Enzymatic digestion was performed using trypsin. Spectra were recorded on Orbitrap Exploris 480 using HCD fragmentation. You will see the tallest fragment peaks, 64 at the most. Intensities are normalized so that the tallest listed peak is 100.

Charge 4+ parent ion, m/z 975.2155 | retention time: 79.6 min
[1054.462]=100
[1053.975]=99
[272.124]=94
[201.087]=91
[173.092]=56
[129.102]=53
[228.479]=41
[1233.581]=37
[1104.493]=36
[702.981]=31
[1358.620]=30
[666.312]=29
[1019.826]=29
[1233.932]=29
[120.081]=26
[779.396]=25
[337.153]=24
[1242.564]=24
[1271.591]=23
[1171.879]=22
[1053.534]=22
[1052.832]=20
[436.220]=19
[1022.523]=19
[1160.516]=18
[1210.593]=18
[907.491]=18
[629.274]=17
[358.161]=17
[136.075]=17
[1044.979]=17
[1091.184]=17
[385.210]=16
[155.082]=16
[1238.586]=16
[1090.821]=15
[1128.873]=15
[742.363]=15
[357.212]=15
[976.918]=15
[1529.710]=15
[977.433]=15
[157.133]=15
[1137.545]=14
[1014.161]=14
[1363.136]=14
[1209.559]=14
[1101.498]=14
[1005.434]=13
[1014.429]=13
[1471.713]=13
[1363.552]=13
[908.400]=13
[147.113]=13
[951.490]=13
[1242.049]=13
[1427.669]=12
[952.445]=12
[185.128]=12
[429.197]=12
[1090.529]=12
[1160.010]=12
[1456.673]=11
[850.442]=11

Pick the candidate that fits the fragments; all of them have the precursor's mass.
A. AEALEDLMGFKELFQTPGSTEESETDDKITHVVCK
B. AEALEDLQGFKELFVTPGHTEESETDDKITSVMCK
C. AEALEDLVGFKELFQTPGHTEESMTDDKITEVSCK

It is C, AEALEDLVGFKELFQTPGHTEESMTDDKITEVSCK.

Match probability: 99%
Identified fragments: imm(F) at 120.081 | y1-H2O at 129.102 | y1 at 147.113 | int PG at 155.082 | int AL-CO at 157.133 | a2 at 173.092 | int AL at 185.128 | b2 at 201.087 | b3 at 272.124 | y3 at 337.153 | a4 at 357.212 | int LED at 358.161 | b4 at 385.210 | int ALED at 429.197 | y4 at 436.220 | b6 at 629.274 | y6 at 666.312 | y19+++ at 702.981 | b7 at 742.363 | y7 at 779.396 | y8 at 907.491 | y16++ at 908.400 | y17++ at 976.918 | y18++ at 1005.434 | y27+++ at 1019.826 | y9 at 1022.523 | y19-H2O++ at 1044.979 | y28+++ at 1052.832 | y19++ at 1053.975 | y29+++ at 1090.529 | y20++ at 1104.493 | y30+++ at 1128.873 | y10 at 1137.545 | y21-NH3++ at 1160.010 | y21-NH3++ 13C at 1160.516 | y31+++ at 1171.879 | y32+++ at 1209.559 | y11 at 1238.586 | y22++ at 1242.049 | y24++ at 1363.136 | y13 at 1456.673